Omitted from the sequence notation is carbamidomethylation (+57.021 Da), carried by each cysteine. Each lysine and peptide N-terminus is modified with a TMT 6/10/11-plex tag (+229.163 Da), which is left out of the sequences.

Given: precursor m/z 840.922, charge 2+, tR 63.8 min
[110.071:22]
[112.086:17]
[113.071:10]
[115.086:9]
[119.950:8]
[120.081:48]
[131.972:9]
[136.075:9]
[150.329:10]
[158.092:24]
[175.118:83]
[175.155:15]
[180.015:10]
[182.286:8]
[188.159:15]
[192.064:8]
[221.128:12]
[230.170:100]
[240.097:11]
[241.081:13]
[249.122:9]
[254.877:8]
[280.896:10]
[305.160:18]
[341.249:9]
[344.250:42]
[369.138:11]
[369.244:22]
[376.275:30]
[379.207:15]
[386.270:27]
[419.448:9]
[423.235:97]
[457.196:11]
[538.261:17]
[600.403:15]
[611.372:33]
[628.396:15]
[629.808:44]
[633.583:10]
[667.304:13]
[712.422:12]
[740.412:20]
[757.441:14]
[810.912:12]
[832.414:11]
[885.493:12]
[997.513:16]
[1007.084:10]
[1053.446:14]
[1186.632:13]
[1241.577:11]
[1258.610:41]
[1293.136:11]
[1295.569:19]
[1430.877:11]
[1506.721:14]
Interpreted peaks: y1 (175.118), y3 (423.235), y4 (538.261), y5 (667.304), y8 (1053.446), y10 (1295.569), b1 (386.270), b3 (628.396), b4 (757.441), b5 (885.493), b8 (1258.610), b8(2+) (629.808), b10 (1506.721), y1-NH3 (158.092), y2-NH3 (305.160), b3-NH3 (611.372), b4-NH3 (740.412), b6-NH3 (997.513), b8-NH3 (1241.577), a3 (600.403), precursor-NH3(2+) (832.414), internal-TF-CO (221.128), internal-TF (249.122), imm R-NH3 (112.086), imm F (120.081), tag ion (230.170)
Best hit: RLEEQEEDTFR [99%]
Modified residues: only the fixed ones
Theoretical neutral mass: 1679.8318 Da
Protein match: ATPase family AAA domain-containing protein 2 (ATAD2, Q6PL18)
Residues: 977-987
Organism: Homo sapiens
Neutral mass: 1679.829 Da
Order not shown by the fragments: L2-E3, T9-F10

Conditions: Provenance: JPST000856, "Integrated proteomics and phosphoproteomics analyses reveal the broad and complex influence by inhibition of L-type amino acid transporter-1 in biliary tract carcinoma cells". The sample derives from Homo sapiens. Proteolysis was carried out with trypsin. Instrument of acquisition: Q Exactive.